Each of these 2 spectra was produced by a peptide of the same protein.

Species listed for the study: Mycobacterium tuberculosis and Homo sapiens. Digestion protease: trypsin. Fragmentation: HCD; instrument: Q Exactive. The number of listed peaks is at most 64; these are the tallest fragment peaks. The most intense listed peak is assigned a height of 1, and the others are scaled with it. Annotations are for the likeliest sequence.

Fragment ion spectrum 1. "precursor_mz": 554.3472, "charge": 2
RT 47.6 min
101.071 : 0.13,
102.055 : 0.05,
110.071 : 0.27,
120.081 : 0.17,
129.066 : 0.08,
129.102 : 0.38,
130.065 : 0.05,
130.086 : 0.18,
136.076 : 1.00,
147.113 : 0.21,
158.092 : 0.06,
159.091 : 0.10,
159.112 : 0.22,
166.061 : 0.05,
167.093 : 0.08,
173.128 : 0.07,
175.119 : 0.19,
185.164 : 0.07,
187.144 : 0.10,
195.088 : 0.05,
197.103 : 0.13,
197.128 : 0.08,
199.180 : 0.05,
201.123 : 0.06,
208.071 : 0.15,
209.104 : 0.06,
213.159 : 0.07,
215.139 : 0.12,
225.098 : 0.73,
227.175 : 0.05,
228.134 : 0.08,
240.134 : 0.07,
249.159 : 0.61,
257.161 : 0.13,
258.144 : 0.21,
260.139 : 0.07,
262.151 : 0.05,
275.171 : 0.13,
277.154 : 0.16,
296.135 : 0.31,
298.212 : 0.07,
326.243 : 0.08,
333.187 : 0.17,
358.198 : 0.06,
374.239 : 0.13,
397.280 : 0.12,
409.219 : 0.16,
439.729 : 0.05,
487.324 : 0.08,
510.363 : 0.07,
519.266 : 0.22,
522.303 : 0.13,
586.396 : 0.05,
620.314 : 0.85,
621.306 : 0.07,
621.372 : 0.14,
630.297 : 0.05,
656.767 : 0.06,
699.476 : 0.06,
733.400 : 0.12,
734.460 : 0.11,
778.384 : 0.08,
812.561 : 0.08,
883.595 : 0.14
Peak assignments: 147.113 = y1, 275.171 = y2, 374.239 = y3, 487.324 = y4, 586.396 = y5, 699.476 = y6, 812.561 = y7, 883.595 = y8, 225.098 = b2, 296.135 = b3, 409.219 = b4, 522.303 = b5, 621.372 = b6, 734.460 = b7, 129.102 = y1-H2O, 130.086 = y1-NH3, 257.161 = y2-H2O, 258.144 = y2-NH3, 197.103 = a2, 298.212 = ALL internal, 326.243 = LLV internal, 397.280 = ALLV internal, 101.071 = imm. Q, 110.071 = imm. H
Top candidate: SHALLVLVQK (99%)

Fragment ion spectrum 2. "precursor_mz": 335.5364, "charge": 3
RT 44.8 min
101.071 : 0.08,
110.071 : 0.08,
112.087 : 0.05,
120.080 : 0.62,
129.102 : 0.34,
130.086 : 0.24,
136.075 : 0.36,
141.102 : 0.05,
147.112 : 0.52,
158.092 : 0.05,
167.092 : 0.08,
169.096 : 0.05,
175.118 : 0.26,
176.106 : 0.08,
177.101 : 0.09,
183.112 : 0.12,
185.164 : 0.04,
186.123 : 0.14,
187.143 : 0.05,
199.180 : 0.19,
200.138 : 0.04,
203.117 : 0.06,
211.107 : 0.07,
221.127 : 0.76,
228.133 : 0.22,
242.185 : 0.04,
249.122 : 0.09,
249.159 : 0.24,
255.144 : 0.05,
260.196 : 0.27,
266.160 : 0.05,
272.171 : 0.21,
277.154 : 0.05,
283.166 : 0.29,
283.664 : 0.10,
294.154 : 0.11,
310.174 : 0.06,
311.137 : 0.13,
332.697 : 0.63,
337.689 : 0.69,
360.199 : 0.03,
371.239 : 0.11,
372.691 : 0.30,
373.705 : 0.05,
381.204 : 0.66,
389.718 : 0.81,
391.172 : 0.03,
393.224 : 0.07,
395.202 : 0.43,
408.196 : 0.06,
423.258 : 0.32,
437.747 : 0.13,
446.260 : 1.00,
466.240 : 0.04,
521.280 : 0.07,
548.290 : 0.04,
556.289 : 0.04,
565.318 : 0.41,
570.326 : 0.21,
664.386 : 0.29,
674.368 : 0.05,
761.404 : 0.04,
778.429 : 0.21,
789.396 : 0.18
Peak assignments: 175.118 = y1, 272.171 = y2, 371.239 = y3, 186.123 = y3 2+, 565.318 = y4, 283.166 = y4 2+, 664.386 = y5, 332.697 = y5 2+, 778.429 = y6, 389.718 = y6 2+, 446.260 = y7 2+, 158.092 = y1-NH3, 255.144 = y2-NH3, 548.290 = y4-NH3, 761.404 = y6-NH3, 381.204 = y6-NH3 2+, 437.747 = y7-NH3 2+, 423.258 = b4-NH3, 199.180 = a2, 200.138 = LN-CO internal, 228.133 = LN internal, 266.160 = VH[Carbamidomethyl]-CO internal, 294.154 = VH[Carbamidomethyl] internal, 393.224 = VH[Carbamidomethyl]V internal, 408.196 = NVH[Carbamidomethyl] internal, 521.280 = LNVH[Carbamidomethyl] internal, 110.071 = imm. H, 112.087 = imm. R-NH3
Top candidate: ILNVH[Carbamidomethyl]VPR (90%)

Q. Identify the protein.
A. BPI fold-containing family B member 2 (BPIFB2, Q8N4F0, Homo sapiens).

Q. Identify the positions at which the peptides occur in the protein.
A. ILNVHVPR (71-78), SHALLVLVQK (154-163).

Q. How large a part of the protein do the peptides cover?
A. 4% (18 of 458 residues).